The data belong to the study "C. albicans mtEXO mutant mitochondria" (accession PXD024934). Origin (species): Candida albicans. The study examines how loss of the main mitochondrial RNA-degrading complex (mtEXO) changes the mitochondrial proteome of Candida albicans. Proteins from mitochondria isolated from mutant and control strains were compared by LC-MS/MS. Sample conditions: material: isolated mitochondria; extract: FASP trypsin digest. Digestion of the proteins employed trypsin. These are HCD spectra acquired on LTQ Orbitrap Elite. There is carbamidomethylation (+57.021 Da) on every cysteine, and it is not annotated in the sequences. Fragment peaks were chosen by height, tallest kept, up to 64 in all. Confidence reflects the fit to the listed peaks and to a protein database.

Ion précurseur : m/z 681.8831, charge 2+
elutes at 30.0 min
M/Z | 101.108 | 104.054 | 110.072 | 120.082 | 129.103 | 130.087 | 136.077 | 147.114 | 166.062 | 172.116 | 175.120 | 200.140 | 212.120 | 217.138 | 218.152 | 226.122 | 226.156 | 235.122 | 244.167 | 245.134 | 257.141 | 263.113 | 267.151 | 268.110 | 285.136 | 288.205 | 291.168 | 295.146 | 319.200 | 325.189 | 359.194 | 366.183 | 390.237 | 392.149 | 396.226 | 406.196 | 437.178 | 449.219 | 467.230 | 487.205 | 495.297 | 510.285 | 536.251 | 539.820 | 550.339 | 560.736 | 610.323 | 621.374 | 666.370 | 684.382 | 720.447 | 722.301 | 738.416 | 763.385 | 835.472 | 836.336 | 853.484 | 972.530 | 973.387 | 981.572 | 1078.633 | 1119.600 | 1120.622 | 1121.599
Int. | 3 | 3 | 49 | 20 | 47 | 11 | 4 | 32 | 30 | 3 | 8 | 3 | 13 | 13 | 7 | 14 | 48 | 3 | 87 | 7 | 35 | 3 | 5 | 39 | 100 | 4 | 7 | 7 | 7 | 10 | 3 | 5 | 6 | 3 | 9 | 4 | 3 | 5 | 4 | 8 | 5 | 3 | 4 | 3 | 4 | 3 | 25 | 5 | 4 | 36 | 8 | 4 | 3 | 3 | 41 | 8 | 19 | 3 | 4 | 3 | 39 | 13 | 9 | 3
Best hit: FHPKPQVAVDPK
Est. probability: 99%
Modified residues: none
Matched intensity: 69%
Cleavages seen: 6 of 11
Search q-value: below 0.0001
Neutral mass: 1361.752 Da
Annotation: b2 285.136, y2 244.167, immonium H 110.072, y2-18 226.156, y1-18 129.103, y8-18 835.472, y10 1078.633, a2 257.141, y1 147.114, PQVAVD internal 610.323, immonium F 120.082, y8 853.484, PQ internal 226.122, b10 1119.600, y1-17 130.087, PQV internal 325.189, PQVA internal 396.226, PQVAV internal 495.297, PKPQVA internal 621.374, PKPQV internal 550.339, y7-18 738.416, immonium K 101.108, b4 510.285, HP internal 235.122, y3 359.194, y10^2 539.820, y9 981.572